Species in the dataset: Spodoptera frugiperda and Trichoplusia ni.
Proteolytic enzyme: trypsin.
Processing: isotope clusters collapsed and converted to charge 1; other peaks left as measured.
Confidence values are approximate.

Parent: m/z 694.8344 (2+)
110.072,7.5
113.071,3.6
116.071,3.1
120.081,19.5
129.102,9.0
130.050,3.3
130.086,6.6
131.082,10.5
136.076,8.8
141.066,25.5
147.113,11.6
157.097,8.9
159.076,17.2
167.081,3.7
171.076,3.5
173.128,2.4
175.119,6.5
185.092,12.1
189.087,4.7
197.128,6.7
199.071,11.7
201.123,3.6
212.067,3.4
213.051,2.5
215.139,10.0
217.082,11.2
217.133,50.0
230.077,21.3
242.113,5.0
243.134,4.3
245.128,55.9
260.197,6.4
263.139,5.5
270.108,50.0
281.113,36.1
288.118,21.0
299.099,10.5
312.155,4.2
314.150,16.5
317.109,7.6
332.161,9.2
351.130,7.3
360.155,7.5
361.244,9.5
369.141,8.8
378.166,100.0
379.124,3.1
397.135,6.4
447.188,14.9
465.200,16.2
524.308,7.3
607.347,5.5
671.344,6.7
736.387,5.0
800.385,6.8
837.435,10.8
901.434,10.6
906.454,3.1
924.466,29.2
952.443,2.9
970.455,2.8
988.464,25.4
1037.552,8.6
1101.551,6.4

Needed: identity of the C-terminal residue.
Lysine, i.e. K.

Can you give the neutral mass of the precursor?
It is 1387.654 Da, since (m/z − 1.00728) × 2 gives that value.

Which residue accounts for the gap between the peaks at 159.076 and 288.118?
Here the gap is 129.042, a match for glutamate (E) with its residue mass of 129.043.

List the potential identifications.
ASELSTEM[Oxidation]YTLK
Certainty: very strong

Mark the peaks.
m/z 129.102: y1-H2O+
m/z 130.086: y1-NH3+
m/z 131.082: a2+
m/z 136.076: Y immonium
m/z 141.066: b2-H2O+
m/z 147.113: y1+
m/z 159.076: b2+
m/z 260.197: y2+
m/z 270.108: b3-H2O+
m/z 288.118: b3+
m/z 361.244: y3+
m/z 524.308: y4+
m/z 607.347: y5-CH4SO+
m/z 671.344: y5+
m/z 736.387: y6-CH4SO+
m/z 800.385: y6+
m/z 837.435: y7-CH4SO+
m/z 901.434: y7+
m/z 924.466: y8-CH4SO+
m/z 970.455: y8-H2O+
m/z 988.464: y8+
m/z 1037.552: y9-CH4SO+
m/z 1101.551: y9+

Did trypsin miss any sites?
Count: 0.

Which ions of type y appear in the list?
y1, y2, y3, y4, y5, y6, y7, y8 and y9.

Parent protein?
SFRICE_006891 (SFRICE_006891, A0A2H1W8L0, Spodoptera frugiperda), residues 878 to 889; the same sequence is also encoded elsewhere (other genes: 2).

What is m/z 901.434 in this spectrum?
m/z 901.434 = y7+; the last 7 residues (TEMYTLK), charge 1+.